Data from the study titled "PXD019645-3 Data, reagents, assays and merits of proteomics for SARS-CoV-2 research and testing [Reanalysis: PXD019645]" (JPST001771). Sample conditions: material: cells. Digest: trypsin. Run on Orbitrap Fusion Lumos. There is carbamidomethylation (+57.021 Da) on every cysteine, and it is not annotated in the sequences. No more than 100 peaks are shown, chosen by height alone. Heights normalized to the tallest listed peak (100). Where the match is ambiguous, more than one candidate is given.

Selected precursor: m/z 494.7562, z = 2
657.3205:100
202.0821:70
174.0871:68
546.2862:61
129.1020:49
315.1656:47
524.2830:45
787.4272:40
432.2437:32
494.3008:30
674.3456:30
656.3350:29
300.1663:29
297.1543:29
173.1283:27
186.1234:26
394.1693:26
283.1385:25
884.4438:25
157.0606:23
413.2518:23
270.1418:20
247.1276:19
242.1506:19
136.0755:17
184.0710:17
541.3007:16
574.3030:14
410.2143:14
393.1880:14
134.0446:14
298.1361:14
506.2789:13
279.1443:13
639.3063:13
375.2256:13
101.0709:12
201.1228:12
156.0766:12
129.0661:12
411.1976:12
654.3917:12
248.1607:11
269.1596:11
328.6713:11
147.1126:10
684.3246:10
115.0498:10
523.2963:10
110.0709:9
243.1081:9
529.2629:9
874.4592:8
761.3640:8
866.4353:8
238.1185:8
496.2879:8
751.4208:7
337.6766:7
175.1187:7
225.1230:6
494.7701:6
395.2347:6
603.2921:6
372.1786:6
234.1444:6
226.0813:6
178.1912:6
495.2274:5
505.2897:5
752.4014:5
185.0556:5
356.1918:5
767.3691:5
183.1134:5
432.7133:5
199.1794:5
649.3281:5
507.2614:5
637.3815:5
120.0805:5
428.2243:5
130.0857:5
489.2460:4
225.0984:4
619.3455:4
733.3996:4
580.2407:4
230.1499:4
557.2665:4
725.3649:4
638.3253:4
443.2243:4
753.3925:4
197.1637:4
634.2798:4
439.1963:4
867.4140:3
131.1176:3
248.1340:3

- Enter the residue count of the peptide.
  Residue count: 9.

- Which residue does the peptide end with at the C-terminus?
  It is aspartate (D).

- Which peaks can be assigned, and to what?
  y6-NH3	657.32
b2	202.08
a2	174.09
y5	546.29
b3	315.17
y7	787.43
y4	432.24
y6	674.35
y6-H2O	656.34
internal-NGK	300.17
b3-H2O	297.15
internal-SL-CO	173.13
internal-GK	186.12
internal-NGKL	413.25
y2	247.13
internal-LQ	242.15
b2-H2O	184.07
y1	134.04
b3-NH3	298.14
y3	375.23
Q immonium	101.07
internal-SL	201.12
y6-H2O^2	328.67
internal-QN	243.11
y5-NH3	529.26
y8	874.46
y6^2	337.68
b2-NH3	185.06
internal-LQN	356.19
internal-SL-H2O	183.11
internal-QNGK	428.22
b5	557.27
b4	443.22

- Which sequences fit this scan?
  NSLQNGKLD
Conf.: secure

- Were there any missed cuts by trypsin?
  Yes: after K7 (1 in all).

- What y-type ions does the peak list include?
  y1, y2, y3, y4, y5, y6, y7 and y8.